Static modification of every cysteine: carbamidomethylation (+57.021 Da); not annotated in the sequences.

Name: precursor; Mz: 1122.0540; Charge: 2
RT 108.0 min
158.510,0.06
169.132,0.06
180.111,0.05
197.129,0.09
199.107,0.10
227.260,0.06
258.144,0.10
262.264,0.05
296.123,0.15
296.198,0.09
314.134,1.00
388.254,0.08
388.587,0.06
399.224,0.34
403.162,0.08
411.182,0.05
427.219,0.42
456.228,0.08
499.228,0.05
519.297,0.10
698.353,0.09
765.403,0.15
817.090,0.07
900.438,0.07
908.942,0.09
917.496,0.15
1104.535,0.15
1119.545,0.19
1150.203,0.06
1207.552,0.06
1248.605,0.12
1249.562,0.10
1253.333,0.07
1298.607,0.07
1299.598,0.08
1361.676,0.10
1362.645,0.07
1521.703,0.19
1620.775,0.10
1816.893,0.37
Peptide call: PTDIPVVCLESDNGNIMIQK (confidence 0.99)
Molecular formula: C95H159N25O33S2
Calculated monoisotopic mass: 2242.0974 Da
Explained intensity: 77%
Bond coverage: 11 of 19
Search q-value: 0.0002
Protein: Ragulator complex protein LAMTOR5 (LAMTOR5, O43504)
Protein's organism: Homo sapiens
Measured neutral mass: 2242.093 Da
Cleavage: one end was not made by the enzyme
Residues the ladder does not order: P1-T2, P5-V6, S11-D12, N13-I16, I18-K20
Identified fragments: b3 (314.13); b4 (427.22); y16 (1816.89); a4 (399.22); y13 (1521.70); y10 (1119.55); b3-H2O (296.12); y8 (917.50); y11 (1248.61); y14 (1620.78); y4 (519.30); y12 (1361.68); b2 (199.11); y2-NH3 (258.14); int(PVVCLE) (698.35); int(PV) (197.13); int(PVV) (296.20); y16²⁺ (908.94); y3 (388.25); int(CLE) (403.16); int(PVVC) (456.23); y16-NH3²⁺ (900.44); int(PV-CO) (169.13)

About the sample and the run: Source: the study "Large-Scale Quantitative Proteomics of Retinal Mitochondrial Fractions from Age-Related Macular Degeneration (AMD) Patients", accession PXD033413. The sample was prepared from Homo sapiens. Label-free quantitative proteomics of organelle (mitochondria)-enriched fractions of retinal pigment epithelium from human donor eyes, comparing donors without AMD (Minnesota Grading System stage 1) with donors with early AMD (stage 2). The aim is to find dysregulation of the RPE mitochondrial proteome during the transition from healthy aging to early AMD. The sample: material: retinal pigment epithelium, organelle-enriched fraction; clinical group: early AMD (Minnesota Grading System stage 2). Digestion was done with trypsin. Spectra from Orbitrap Fusion Lumos.